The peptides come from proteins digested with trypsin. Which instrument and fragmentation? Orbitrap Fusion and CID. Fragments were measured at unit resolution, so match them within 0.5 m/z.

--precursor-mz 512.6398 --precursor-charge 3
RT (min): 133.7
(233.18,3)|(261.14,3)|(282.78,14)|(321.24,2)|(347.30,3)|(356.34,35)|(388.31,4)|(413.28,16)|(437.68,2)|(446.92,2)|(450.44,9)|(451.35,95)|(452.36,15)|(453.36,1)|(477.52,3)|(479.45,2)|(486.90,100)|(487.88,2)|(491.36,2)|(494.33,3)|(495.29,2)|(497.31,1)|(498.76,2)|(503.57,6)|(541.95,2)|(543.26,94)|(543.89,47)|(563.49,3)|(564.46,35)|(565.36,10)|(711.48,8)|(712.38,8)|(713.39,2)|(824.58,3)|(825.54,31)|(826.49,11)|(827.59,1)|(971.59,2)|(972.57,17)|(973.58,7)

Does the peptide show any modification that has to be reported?
Modified: yes (a TMTpro tag on the N-terminus and a TMTpro tag on K7).

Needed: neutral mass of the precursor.
1534.898 Da, found by subtracting 1.00728 from the m/z and multiplying the difference by 3.

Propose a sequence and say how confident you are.
(tmtpro)-YDEIFLK(tmtpro)
P(correct): 99%
Could also be: n/a

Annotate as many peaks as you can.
[(486.90, "b5++"), (451.35, "y1"), (543.26, "b6++"), (356.34, "y3++"), (564.46, "y2"), (825.54, "b4"), (972.57, "b5"), (413.28, "b4++ or y4++"), (452.36, "y1 iso1"), (282.78, "y2++"), (826.49, "b4 iso1"), (711.48, "y3"), (712.38, "b3"), (973.58, "b5 iso1"), (824.58, "y4"), (477.52, "y5++"), (713.39, "b3 iso1")]

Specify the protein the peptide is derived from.
Epidermal growth factor receptor substrate 15 (EPS15, P42566), residues 228 to 234.

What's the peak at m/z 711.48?
The ion y3 gives the peak at m/z 711.48; it corresponds to the last 3 residues (FLK), charge 1+.

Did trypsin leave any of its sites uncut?
None were missed.

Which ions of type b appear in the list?
b3, b4, b5 and b6.